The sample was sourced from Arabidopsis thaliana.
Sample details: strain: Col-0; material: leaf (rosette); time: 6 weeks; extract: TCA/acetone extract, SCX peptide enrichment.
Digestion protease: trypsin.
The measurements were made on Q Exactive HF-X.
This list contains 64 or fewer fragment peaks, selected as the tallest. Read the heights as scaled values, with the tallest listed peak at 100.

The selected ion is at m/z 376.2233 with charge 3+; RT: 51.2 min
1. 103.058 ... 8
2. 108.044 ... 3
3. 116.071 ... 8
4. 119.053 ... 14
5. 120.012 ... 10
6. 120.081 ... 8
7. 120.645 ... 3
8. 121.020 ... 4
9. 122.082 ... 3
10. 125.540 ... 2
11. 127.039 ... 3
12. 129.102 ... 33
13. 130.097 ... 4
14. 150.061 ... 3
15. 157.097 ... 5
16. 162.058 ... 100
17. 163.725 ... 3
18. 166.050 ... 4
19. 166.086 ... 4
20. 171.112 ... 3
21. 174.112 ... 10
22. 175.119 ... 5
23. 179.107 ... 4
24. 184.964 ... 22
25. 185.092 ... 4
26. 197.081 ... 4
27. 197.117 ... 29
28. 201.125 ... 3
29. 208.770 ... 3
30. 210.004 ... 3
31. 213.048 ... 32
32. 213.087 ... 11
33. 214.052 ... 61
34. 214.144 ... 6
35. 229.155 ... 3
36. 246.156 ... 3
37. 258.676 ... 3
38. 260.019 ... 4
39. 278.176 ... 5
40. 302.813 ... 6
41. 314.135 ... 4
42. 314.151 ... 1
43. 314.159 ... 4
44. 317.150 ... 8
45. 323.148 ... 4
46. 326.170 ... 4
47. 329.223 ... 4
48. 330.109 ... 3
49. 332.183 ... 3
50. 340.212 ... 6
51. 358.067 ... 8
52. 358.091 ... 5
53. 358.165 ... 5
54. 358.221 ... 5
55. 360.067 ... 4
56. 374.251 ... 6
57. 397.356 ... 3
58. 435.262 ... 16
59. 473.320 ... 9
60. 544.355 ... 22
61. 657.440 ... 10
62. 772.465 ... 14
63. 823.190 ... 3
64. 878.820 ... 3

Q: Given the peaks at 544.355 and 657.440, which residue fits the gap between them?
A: The separation is 113.085, consistent with leucine or isoleucine (L/I) at residue mass 113.084.

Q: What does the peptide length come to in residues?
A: The peptide has 11 residues.

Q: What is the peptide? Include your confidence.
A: GVTPDIAVKAR
Match confidence: very high

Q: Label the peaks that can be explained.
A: a2 (129.102), b2 (157.097), y1 (175.119), y2 (246.156), int. TPD (314.135), int. PDI (326.170), y6++ (329.223), y3 (374.251), y8++ (435.262), y4 (473.320), y5 (544.355), y6 (657.440), y7 (772.465)

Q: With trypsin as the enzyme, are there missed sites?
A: Missed cleavage count: 1; located after K9.

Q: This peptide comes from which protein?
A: Small ribosomal subunit protein uS7cz/uS7cy (rps7-A, P61841), residues 68 to 78 (not unique: other genes encoding it, 1).

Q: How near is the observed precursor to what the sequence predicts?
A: -2.2 ppm, based on a calculated m/z of 376.2241.

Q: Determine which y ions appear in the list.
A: y1, y2, y3, y4, y5, y6, y7 and y8.